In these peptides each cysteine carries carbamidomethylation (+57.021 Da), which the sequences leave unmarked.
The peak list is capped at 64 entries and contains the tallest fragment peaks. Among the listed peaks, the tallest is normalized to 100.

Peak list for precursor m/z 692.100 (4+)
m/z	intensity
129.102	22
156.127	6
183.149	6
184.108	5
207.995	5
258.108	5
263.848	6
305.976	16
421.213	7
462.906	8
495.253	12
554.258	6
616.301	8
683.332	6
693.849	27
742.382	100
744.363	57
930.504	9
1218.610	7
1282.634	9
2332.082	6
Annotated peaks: y8 = 930.504; y12 = 1218.610; y14(2+) = 693.849; y14(3+) = 462.906; y15(2+) = 742.382; y15(3+) = 495.253; b6 = 616.301; b7 = 744.363; b8(2+) = 421.213; b12 = 1282.634; internal EQ = 258.108
Possible sequences:
  RATASEQPLAQEPPASGGSPATTKEQR (strong)
Modifications: none | Explained intensity: 75% | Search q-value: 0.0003 | Protein match: Ladinin-1 (LAD1, O00515) | Species: Homo sapiens | Neutral mass: 2764.371 Da

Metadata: Sample organism: Homo sapiens. Sample details: run type: fraction series; material: kidney cortex biopsy, pooled; fraction: gel slice 10. Digestion: trypsin. The instrument was Q Exactive HF.